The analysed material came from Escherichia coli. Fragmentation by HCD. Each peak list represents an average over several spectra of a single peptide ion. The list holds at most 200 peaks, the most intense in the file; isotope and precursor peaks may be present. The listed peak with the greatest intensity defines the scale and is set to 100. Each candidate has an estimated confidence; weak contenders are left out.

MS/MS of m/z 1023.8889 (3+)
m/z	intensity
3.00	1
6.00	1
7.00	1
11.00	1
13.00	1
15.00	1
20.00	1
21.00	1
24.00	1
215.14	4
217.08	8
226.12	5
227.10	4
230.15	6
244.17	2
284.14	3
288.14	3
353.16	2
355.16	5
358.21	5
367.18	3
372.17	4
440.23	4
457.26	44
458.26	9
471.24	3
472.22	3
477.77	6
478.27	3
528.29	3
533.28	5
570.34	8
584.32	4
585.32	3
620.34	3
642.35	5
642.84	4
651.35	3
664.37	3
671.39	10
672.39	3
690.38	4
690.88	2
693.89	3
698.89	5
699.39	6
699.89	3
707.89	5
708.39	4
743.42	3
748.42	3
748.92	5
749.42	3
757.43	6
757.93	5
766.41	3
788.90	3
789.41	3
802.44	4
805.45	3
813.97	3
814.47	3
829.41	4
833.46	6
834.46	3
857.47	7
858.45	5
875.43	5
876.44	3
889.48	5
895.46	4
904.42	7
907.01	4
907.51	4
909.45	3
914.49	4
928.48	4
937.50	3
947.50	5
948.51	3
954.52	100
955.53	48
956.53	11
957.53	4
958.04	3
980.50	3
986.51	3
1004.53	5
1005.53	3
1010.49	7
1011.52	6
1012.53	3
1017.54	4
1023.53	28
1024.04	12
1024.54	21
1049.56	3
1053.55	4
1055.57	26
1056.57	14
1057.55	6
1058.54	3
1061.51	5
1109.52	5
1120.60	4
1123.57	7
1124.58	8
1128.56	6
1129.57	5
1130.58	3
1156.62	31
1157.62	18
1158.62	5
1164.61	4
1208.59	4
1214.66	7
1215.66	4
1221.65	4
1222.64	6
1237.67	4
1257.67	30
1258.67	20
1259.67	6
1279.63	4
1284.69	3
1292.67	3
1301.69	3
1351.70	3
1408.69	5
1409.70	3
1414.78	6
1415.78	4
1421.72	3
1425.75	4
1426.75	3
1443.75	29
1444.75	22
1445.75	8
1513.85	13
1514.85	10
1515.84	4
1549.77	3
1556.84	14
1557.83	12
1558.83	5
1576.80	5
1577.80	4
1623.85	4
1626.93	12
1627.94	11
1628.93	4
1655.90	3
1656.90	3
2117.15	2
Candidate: TKFGVSNVNGPISLVIWTTTPWTLPANR
Chance of being right: 99%
Close rivals: none in contention
Modified residues: none; Monoisotopic mass: 3068.6447 Da; Share of listed intensity explained: 68%; Order taken from the database: T1-K2, F3-S6, N7-V8, P11-I12, P25-R28
Marked peaks: 215.14 -> internal TL; 230.15 -> b_2; 284.14 -> internal PW; 288.14 -> internal WT; 440.23 -> y_4-NH3; 457.26 -> y_4; 458.26 -> y_4 13C; 477.77 -> y_8(2+); 478.27 -> y_8(2+) 13C; 528.29 -> y_9(2+); 570.34 -> y_5; 620.34 -> b_6; 642.35 -> b_13-H2O(2+); 642.84 -> b_13-H2O(2+) 13C; 651.35 -> b_13(2+); 671.39 -> y_6; 672.39 -> y_6 13C; 698.89 -> b_14-H2O(2+); 699.39 -> b_14-NH3(2+); 699.89 -> b_14-NH3(2+) 13C; 707.89 -> b_14(2+); 708.39 -> b_14(2+) 13C; 748.42 -> b_15-H2O(2+); 748.92 -> b_15-NH3(2+); 749.42 -> b_15-NH3(2+) 13C; 757.43 -> b_15(2+); 757.93 -> b_15(2+) 13C; 805.45 -> b_16-NH3(2+); 813.97 -> b_16(2+); 814.47 -> b_16(2+) 13C; 833.46 -> b_8; 834.46 -> b_8 13C; 857.47 -> y_7; 907.01 -> b_17(2+); 907.51 -> b_17(2+) 13C; 937.50 -> y_8-NH3; 947.50 -> b_9; 948.51 -> b_9 13C; 954.52 -> y_8; 955.53 -> y_8 13C; 956.53 -> y_8 13C2; 957.53 -> y_8 13C3; 986.51 -> b_10-H2O; 1004.53 -> b_10; 1005.53 -> b_10 13C; 1055.57 -> y_9; 1056.57 -> y_9 13C; 1156.62 -> y_10; 1157.62 -> y_10 13C; 1158.62 -> y_10 13C2; 1214.66 -> b_12; 1215.66 -> b_12 13C; 1257.67 -> y_11; 1258.67 -> y_11 13C; 1259.67 -> y_11 13C2; 1301.69 -> b_13; 1414.78 -> b_14; 1415.78 -> b_14 13C; 1425.75 -> y_12-H2O; 1426.75 -> y_12-H2O 13C; 1443.75 -> y_12; 1444.75 -> y_12 13C; 1445.75 -> y_12 13C2; 1513.85 -> b_15; 1514.85 -> b_15 13C; 1515.84 -> b_15 13C2; 1556.84 -> y_13; 1557.83 -> y_13 13C; 1558.83 -> y_13 13C2; 1626.93 -> b_16; 1627.94 -> b_16 13C; 1628.93 -> b_16 13C2; 1655.90 -> y_14; 1656.90 -> y_14 13C